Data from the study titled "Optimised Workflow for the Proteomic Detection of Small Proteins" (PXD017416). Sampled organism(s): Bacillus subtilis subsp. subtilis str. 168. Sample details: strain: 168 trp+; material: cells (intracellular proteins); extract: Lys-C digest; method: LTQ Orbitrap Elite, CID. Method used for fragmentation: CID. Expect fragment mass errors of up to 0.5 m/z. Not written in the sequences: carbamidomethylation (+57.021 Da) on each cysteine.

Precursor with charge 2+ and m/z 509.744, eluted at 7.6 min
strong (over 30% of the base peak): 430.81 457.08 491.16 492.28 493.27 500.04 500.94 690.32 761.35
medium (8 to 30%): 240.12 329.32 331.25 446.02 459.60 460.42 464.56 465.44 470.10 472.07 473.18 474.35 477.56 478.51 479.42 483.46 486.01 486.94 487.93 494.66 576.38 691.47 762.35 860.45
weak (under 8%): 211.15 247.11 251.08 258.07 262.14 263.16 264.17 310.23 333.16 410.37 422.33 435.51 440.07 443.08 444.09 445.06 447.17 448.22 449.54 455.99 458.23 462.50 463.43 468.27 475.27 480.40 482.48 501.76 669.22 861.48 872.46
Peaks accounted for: {"262.14": "y2", "333.16": "y3", "576.38": "y5", "690.32": "y6", "761.35": "y7", "860.45": "y8", "430.81": "y8(2+)", "474.35": "y9(2+)", "258.07": "b3", "329.32": "b4", "872.46": "b9", "240.12": "b3-H2O", "669.22": "b7-NH3", "500.94": "prec-H2O(2+)", "691.47": "y6 M+1", "762.35": "y7 M+1", "861.48": "y8 M+1"}
Potential peptides: {"ASVANNEADK": "99%"}
Mods: none
Calculated mass: 1017.4727 Da
Share of listed intensity explained: 42%
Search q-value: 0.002
From protein: Small ribosomal subunit protein bS20 (rpsT, P21477)
Position in protein: 37-46
Observed mass: 1017.473 Da
Order not fixed by the main ion series: N6-E7